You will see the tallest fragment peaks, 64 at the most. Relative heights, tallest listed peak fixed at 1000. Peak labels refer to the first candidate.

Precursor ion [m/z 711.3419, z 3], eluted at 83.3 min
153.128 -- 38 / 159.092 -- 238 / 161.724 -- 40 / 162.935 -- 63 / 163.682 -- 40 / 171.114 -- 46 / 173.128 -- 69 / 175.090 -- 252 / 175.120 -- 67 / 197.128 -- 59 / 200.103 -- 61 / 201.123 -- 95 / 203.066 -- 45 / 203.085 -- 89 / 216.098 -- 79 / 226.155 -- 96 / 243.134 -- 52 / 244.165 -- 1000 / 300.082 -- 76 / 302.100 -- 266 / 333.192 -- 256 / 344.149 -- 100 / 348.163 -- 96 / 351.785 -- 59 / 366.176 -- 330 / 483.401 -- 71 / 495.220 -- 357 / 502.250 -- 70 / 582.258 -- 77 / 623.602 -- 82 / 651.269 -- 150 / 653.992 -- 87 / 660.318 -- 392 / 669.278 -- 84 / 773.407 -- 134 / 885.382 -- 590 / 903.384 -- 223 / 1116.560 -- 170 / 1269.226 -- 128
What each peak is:
y2	244.165
y6	660.318
y7	773.407
y11	1116.560
b3	366.176
b4	495.220
b5	582.258
b6	669.278
b8	903.384
y2-H2O	226.155
b3-H2O	348.163
b6-H2O	651.269
b8-H2O	885.382
a2	201.123
internal VP	197.128
internal AQ	200.103
internal DS	203.066
internal SGA	216.098
Best candidate: DLHESSFSLSGAQIDDSVPK - fairly high, 90%
Molecular formula: C91H142N24O35
Monoisotopic mass: 2131.0069 Da
Precursor error: -1.4 ppm
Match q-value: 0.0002

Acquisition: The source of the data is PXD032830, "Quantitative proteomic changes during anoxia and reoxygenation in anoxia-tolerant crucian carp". Tissue lysis, acetone precipitation, reduction and alkylation, trypsin digestion, ZipTip C18 cleanup; nano-LC on a 50 cm PepMap C18 column with a Q Exactive, data-dependent top-10 HCD, label-free quantification. The sample: organism: Carassius carassius. Protein digestion was performed with trypsin. Data acquired on Q Exactive.